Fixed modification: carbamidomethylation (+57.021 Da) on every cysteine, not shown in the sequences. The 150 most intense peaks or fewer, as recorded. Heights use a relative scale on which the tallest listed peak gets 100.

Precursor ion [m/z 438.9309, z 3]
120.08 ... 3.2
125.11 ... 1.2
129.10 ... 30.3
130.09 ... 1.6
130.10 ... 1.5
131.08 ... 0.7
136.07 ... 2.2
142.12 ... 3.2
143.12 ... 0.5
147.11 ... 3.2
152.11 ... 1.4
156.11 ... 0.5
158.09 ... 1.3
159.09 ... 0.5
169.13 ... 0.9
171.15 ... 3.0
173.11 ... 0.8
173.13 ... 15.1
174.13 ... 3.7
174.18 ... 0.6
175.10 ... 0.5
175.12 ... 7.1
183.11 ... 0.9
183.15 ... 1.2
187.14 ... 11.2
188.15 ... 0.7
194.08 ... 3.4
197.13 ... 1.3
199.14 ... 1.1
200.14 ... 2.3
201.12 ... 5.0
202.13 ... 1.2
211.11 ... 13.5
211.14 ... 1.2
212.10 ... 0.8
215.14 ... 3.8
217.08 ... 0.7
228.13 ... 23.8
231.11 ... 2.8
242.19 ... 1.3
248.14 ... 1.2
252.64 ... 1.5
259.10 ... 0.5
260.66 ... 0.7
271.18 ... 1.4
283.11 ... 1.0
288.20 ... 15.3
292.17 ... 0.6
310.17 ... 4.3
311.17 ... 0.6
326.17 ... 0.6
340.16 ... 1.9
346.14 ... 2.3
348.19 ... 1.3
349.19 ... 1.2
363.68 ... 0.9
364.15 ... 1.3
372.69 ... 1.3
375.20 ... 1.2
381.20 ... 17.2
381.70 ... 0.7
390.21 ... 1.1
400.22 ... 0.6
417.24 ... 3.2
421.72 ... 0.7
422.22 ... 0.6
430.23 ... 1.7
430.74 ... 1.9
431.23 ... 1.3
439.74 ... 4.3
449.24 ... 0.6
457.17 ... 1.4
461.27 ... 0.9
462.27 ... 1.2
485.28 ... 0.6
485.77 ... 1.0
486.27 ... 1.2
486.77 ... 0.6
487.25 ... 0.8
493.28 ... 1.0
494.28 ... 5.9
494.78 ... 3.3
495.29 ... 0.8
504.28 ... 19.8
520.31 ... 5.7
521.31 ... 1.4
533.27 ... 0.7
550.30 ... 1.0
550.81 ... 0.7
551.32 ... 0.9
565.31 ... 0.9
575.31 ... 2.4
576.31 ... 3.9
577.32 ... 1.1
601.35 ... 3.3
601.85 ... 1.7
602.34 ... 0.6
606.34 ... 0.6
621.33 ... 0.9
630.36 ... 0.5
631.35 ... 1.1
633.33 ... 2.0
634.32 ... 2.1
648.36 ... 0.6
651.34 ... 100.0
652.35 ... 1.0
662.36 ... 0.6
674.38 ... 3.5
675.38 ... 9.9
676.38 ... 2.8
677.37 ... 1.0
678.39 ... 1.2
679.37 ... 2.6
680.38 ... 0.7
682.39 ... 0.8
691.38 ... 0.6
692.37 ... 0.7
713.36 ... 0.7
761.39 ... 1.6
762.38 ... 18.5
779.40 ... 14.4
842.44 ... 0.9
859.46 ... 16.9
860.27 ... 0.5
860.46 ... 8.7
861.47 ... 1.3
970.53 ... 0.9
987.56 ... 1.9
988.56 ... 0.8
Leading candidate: LTIKPNQPIYK
Probability: 0.99
Error: +0.1 ppm
Share of listed intensity explained: 25%
Ion assignments: 129.10: y1-H2O, 130.09: y1-NH3, 130.10: y1-H2O M+1, 136.07: immonium Y, 147.11: y1, 187.14: a2, 188.15: a2 M+1, 197.13: b2-H2O, 215.14: b2, 260.66: y4 2+, 292.17: y2-H2O, 310.17: y2, 311.17: y2 M+1, 421.72: y7-NH3 2+, 422.22: y7-NH3 2+ M+1, 430.23: y7 2+, 485.77: y8-NH3 2+, 486.27: y8-NH3 2+ M+1, 486.77: y8-NH3 2+ M+2, 494.28: y8 2+, 494.78: y8 2+ M+1, 495.29: y8 2+ M+2, 520.31: y4, 521.31: y4 M+1, 601.35: y10 2+, 601.85: y10 2+ M+1, 602.34: y10 2+ M+2, 631.35: y5-NH3, 648.36: y5, 842.44: y7-NH3, 859.46: y7, 860.46: y7 M+1, 861.47: y7 M+2, 970.53: y8-NH3, 987.56: y8, 988.56: y8 M+1

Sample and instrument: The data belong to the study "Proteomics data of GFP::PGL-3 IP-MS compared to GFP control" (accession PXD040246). The sample is from Caenorhabditis elegans. Sample details: material: embryos; treatment: heat stress (26 °C); extract: GFP-Trap immunoprecipitation. Digestion protease: trypsin. Fragmentation: HCD; instrument: Orbitrap Exploris 480.